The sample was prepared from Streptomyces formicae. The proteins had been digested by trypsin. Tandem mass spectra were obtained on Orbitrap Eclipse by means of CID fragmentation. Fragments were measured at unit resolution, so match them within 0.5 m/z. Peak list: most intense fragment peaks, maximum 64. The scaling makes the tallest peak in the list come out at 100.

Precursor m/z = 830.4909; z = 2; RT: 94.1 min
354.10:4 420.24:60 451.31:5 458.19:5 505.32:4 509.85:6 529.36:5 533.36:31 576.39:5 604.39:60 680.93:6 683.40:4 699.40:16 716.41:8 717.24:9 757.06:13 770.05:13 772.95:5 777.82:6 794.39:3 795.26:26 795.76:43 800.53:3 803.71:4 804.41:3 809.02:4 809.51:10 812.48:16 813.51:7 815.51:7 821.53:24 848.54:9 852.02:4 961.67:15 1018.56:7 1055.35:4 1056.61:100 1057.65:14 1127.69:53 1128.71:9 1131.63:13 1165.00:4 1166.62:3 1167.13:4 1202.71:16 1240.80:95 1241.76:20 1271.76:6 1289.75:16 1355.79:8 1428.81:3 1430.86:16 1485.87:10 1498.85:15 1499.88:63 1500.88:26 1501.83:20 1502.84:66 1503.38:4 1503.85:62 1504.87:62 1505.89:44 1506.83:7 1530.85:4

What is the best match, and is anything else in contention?
[TMTpro]-DIAPFLGLASPVR
Reliability: 0.99

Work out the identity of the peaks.
b1+ (420.24) | y4+ (458.19) | a2+ (505.32) | y5+ (529.36) | b2+ (533.36) | a3+ (576.39) | b3+ (604.39) | b4-H2O+ (683.40) | y7+ (699.40) | y8+ (812.48) | y8+ isotope (813.51) | prec-H2O++ (821.53) | b5+ (848.54) | b6+ (961.67) | b7+ (1018.56) | y10+ (1056.61) | y10+ isotope (1057.65) | y11+ (1127.69) | y11+ isotope (1128.71) | b8+ (1131.63) | b9+ (1202.71) | y12+ (1240.80) | y12+ isotope (1241.76) | b10-H2O+ (1271.76) | b10+ (1289.75) | b12+ (1485.87)

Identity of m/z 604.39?
The peak at m/z 604.39 is the ion b3+, which here means the first 3 residues (DIA), charge 1+.